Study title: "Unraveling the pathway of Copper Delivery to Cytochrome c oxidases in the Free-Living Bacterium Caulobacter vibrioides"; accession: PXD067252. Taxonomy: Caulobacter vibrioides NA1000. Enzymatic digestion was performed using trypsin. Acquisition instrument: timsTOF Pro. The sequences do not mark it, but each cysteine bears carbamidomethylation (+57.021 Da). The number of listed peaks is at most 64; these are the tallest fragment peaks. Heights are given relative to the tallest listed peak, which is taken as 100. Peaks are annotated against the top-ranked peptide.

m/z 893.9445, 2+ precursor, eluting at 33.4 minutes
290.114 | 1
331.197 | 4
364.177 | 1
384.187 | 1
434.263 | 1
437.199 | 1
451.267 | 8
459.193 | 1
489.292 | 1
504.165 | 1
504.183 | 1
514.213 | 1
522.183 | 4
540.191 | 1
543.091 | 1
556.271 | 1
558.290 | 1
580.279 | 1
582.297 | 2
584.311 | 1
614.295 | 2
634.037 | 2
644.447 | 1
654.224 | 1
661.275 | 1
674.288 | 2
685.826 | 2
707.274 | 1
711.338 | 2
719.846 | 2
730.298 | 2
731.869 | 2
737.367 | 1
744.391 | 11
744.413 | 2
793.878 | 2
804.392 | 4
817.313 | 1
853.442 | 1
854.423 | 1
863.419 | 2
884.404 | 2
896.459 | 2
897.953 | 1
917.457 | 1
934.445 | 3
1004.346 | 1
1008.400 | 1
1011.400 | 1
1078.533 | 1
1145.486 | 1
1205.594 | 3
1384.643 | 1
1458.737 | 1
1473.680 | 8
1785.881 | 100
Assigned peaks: 331.197 (y3+), 744.391 (y8+), 1205.594 (y12+), 1473.680 (y14+), 793.878 (y15++), 451.267 (b4+), 582.297 (b5+), 711.338 (b6+), 614.295 (b11++), 854.423 (y9-H2O+), 719.846 (b14-H2O++)
ID: SIIHMEFGQPSTGAPSK, very high, 99%
Modifications: none
Elemental formula: C78H123N21O25S
Monoisotopic mass: 1785.8720 Da
Protein: Aminotransferase (CCNA_02539, A0A0H3CCD5)
Location: 26-42
Precursor neutral mass: 1785.874 Da
Order not shown by the fragments: S1-I2, F7-Q9, P10-S11, T12-A14, P15-K17